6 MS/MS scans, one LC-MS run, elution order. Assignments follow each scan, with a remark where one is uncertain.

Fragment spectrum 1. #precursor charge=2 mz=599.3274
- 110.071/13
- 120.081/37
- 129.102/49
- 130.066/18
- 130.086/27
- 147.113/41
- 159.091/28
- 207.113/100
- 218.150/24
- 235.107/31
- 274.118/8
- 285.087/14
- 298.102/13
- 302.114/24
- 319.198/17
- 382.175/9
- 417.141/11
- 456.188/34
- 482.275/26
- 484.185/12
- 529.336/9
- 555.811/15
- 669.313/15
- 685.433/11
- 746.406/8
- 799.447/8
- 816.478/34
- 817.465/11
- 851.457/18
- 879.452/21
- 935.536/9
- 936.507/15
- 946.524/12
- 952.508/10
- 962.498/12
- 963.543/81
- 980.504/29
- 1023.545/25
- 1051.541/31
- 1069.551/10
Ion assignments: [(147.11, "y1 +K"), (218.15, "y2 +A"), (319.20, "y3 +T"), (529.34, "y5 +PI"), (685.43, "y6 +R"), (816.48, "y7 +M"), (963.54, "y8 +F"), (482.28, "y8²⁺"), (555.81, "y9²⁺ +F"), (235.11, "b2 +SF"), (382.18, "b3 +F"), (669.31, "b5 +MR"), (879.45, "b7 +PI"), (980.50, "b8 +T"), (1051.54, "b9 +A"), (129.10, "y1-H2O"), (130.09, "y1-NH3"), (799.45, "y7-NH3"), (946.52, "y8-NH3"), (962.50, "b8-H2O"), (207.11, "a2"), (851.46, "a7"), (952.51, "a8"), (1023.55, "a9"), (120.08, "immonium F")]
Candidate: SFFMRPITAK
How sure: 0.99
Close rivals: -
Share of listed intensity explained: 75%
Bonds covered: 8 of 9
Peptide ends: one end was not made by the enzyme

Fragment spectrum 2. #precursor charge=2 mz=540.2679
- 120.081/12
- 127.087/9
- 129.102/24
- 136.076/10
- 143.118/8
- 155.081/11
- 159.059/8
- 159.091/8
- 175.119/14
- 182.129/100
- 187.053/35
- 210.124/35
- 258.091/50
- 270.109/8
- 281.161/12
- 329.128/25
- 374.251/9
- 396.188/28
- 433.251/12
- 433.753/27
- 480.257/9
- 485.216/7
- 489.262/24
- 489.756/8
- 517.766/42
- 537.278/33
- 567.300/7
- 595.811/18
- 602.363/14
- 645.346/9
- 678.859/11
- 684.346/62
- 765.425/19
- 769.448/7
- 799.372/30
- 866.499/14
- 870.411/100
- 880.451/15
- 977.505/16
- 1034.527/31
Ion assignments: no assignments
Candidate: no confident match

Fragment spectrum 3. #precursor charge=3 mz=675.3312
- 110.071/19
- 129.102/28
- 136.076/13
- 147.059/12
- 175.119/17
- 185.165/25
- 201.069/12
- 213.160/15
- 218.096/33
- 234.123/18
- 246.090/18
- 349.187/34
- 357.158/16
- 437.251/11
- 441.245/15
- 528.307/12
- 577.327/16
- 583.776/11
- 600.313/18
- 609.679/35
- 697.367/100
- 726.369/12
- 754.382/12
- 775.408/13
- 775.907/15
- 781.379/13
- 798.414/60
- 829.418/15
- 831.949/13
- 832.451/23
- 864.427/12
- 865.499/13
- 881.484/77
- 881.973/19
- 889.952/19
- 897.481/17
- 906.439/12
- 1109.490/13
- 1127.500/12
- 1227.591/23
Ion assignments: [(175.12, "y1 +R"), (437.25, "y3 +YV"), (600.31, "y4 +Y"), (697.37, "y5 +P"), (349.19, "y5²⁺"), (798.41, "y6 +T"), (897.48, "y7 +V"), (1227.59, "y10 +NDT"), (889.95, "y15²⁺"), (246.09, "b2 +AC(pam)"), (1127.50, "b10"), (1109.49, "b10-H2O"), (218.10, "a2"), (110.07, "immonium H"), (136.08, "immonium Y")]
Candidate: AC(pam)GIMHINDTVTPYYVR
How sure: 0.75
Close rivals: -

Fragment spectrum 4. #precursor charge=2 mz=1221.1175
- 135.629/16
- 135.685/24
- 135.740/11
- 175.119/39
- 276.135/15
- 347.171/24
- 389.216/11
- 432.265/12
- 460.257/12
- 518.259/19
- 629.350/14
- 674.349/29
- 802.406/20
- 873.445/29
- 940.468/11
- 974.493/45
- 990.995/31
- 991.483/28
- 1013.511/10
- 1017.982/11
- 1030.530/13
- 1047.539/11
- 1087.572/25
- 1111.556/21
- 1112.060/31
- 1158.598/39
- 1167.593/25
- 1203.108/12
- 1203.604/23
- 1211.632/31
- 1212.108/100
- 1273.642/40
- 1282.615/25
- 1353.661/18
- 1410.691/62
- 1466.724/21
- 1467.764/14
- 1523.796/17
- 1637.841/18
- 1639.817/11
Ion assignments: [(175.12, "y1 +R"), (389.22, "y3 +VD"), (518.26, "y4 +E"), (674.35, "y6 +GV"), (802.41, "y7 +Q"), (873.45, "y8 +A"), (974.49, "y9 +T"), (1087.57, "y10 +L"), (1158.60, "y11 +A"), (1273.64, "y12 +D"), (1410.69, "y13 +H"), (1523.80, "y14 +I"), (1637.84, "y15 +N"), (940.47, "y17²⁺ +NQ"), (991.00, "y18²⁺ +T"), (1047.54, "y19²⁺ +I"), (1111.56, "y21²⁺ +GA"), (276.14, "b3 +AFG"), (347.17, "b4 +A"), (460.26, "b5 +I"), (1030.53, "b10"), (1167.59, "b11 +H"), (1282.62, "b12 +D"), (1353.66, "b13 +A"), (1466.72, "b14 +L"), (1013.51, "b10-NH3"), (432.27, "a5"), (1212.11, "prec-NH3²⁺"), (1112.06, "y21²⁺ isotope")]
Candidate: AFGAITNQNIHDALTAQGVEVDR selected as M+1
How sure: 0.99
Close rivals: -
Share of listed intensity explained: 80%
Bonds covered: 18 of 22

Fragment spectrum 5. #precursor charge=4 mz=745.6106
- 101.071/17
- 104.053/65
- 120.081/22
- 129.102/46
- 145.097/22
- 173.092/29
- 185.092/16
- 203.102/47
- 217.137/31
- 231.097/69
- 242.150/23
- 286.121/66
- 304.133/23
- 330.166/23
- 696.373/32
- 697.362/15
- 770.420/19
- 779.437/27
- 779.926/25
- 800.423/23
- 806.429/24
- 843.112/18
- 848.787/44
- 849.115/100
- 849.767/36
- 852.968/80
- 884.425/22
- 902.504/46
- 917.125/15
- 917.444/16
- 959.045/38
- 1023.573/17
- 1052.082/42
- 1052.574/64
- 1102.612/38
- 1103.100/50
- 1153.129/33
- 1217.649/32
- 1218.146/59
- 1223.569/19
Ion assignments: [(696.37, "y6"), (1223.57, "y11"), (231.10, "b2 +TE"), (330.17, "b3 +V"), (129.10, "y1-H2O"), (203.10, "a2"), (120.08, "immonium F")]
Candidate: TEVIDGVEHFVVSC(pam)GITSDSHPFFTGK
How sure: 0.30
Close rivals: -

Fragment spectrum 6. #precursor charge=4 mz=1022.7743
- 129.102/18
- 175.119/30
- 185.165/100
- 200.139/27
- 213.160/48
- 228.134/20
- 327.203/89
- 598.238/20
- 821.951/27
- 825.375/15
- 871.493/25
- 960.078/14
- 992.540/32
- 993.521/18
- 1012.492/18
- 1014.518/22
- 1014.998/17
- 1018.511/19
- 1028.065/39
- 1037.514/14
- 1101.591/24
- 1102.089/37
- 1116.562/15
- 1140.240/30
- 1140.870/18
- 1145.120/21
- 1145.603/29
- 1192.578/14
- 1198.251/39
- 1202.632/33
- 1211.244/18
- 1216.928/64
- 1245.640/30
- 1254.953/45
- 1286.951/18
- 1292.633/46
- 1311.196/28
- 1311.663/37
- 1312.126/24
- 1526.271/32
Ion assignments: [(175.12, "y1 +R"), (821.95, "y13²⁺"), (871.49, "y14²⁺ +V"), (992.54, "y16²⁺ +NQ"), (1028.07, "y17²⁺ +A"), (1101.59, "y18²⁺ +F"), (1145.12, "y19²⁺ +S"), (1245.64, "y21²⁺ +SN"), (1526.27, "y26²⁺"), (1216.93, "y32³⁺"), (1292.63, "y34³⁺ +NL"), (213.16, "b2 +LV"), (327.20, "b3 +N"), (1037.51, "b10"), (1116.56, "b11-H2O"), (185.17, "a2"), (1018.51, "prec-NH3⁴⁺"), (200.14, "internal NL-CO"), (228.13, "internal NL"), (1102.09, "y18²⁺ isotope")]
Candidate: LVNLGC(pam)ATGHPSFVMSNSFANQVLAQLELWNTRKDR
How sure: 0.35
Close rivals: -

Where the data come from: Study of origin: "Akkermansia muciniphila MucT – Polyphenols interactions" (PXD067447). The sample under study is from Akkermansia muciniphila ATCC BAA-835. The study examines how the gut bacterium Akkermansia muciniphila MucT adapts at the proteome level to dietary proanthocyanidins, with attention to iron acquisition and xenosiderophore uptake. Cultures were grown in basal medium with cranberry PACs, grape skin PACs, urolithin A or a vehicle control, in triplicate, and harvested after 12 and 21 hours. Conditions of this sample: strain: MucT (ATCC BAA-835); material: cells; medium: basal medium; treatment: vehicle control; time: 12 h. The digesting enzyme was trypsin. The mass spectrometer used was Orbitrap Exploris 480, with HCD as the fragmentation method.